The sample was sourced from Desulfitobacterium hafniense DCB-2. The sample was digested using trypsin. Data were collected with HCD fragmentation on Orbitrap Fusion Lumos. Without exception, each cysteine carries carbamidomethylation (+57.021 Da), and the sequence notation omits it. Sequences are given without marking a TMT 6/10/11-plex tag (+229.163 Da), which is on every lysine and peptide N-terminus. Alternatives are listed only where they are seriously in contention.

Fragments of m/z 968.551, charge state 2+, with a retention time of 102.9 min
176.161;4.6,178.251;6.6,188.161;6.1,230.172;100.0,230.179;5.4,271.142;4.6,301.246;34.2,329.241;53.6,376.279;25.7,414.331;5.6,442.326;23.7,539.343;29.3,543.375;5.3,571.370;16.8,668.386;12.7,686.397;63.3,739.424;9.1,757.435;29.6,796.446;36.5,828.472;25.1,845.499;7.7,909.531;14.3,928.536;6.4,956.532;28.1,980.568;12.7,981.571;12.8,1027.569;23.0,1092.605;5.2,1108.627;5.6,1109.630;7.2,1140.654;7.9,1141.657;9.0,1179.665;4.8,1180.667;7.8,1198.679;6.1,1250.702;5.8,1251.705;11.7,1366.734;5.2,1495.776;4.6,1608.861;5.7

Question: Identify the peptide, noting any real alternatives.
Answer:
1) VIEDAAQAIGAEYK (99%)

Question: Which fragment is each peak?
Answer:
y1	376.279
y2	539.343
y3	668.386
y4	739.424
y5	796.446
y6	909.531
y7	980.568
y8	1108.627
y9	1179.665
y10	1250.702
b1	329.241
b2	442.326
b3	571.370
b4	686.397
b5	757.435
b6	828.472
b7	956.532
b8	1027.569
b9	1140.654
a1	301.246
a2	414.331
a3	543.375
a7	928.536
internal-AAQ	271.142
tag ion	230.172
y7 M+1	981.571
y8 M+1	1109.630
b9 M+1	1141.657

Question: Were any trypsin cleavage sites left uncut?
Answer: No missed cleavages.

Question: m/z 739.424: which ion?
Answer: Peak m/z 739.424 -> y4: the last 4 residues (AEYK), charge 1+.

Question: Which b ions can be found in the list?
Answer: b1, b2, b3, b4, b5, b6, b7, b8 and b9.

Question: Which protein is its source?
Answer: Glutamine--scyllo-inositol transaminase (Dhaf_4493, B8FWJ6), residues 154 to 167.